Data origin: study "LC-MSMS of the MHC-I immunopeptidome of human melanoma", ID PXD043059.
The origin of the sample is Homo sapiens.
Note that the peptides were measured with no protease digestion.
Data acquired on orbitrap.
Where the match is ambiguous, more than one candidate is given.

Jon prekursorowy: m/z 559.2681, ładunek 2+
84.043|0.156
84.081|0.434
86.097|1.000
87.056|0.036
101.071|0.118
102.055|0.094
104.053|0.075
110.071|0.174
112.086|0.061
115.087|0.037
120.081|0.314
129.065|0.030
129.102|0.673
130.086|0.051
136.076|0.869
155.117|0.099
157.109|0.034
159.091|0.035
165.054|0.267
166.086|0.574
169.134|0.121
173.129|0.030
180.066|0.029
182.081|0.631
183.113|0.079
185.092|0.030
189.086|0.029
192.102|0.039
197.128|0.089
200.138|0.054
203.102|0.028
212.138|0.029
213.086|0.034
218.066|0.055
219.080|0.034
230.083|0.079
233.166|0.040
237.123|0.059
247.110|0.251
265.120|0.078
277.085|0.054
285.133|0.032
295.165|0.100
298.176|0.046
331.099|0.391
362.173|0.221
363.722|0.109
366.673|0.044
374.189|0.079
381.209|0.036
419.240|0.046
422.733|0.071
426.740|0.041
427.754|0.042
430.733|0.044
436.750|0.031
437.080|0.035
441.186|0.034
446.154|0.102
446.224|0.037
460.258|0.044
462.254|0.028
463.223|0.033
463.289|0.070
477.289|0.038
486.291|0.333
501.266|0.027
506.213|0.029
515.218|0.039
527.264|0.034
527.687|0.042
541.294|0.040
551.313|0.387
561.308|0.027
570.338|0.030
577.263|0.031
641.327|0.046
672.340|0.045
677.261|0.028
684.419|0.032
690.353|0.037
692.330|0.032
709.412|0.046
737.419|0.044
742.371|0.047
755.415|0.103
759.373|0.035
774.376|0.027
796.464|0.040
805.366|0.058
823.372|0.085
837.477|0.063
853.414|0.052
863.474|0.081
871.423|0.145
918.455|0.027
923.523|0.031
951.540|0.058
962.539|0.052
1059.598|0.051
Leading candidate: VM[Oxidation]ETKSMLY
Chance of being right: 99%
Formula: C48H80N10O16S2 | Theoretical neutral mass: 1116.5195 Da | Share of listed intensity explained: 40% | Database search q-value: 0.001 | From protein: Serine/threonine-protein kinase SIK2 (SIK2, Q9H0K1) | Protein's organism: Homo sapiens | Residues whose order the peaks leave open: V1-M2, K5-S6
Peak labels:
m/z 84.043: immonium E-H2O
m/z 84.081: immonium K-NH3
m/z 86.097: immonium L/I
m/z 102.055: immonium E
m/z 104.053: immonium M
m/z 136.076: immonium Y
m/z 182.081: y1+
m/z 183.113: b2-CH4SO+
m/z 247.110: b2+
m/z 295.165: y2+
m/z 446.224: int. ETKS
m/z 460.258: int. KSML
m/z 527.264: p-CH4SO++
m/z 541.294: b5-CH4SO+
m/z 641.327: y5+
m/z 692.330: b6+
m/z 742.371: y6+
m/z 759.373: b7-CH4SO+
m/z 805.366: b7-H2O+
m/z 823.372: b7+
m/z 853.414: y7-H2O+
m/z 871.423: y7+
m/z 918.455: b8-H2O+
Likely co-fragmented peptide: KQFHLTPVM[Oxidation] [z=2] - y2+ 265.120, y3+ 362.173, y4+ 463.223, b6+ 755.415, b8+ 951.540